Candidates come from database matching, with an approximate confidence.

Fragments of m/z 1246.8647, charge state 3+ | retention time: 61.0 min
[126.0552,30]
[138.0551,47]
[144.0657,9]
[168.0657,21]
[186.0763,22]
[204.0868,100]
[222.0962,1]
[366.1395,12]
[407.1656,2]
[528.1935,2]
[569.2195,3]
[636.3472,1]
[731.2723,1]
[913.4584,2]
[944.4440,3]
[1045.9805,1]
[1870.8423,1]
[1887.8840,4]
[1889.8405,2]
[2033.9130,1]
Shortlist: not identified

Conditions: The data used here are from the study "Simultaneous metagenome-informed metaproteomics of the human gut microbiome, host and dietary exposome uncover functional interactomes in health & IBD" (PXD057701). Organisms in this study: Homo sapiens and Mus musculus. The proteins were cleaved with trypsin. MS2 fragmentation method: HCD.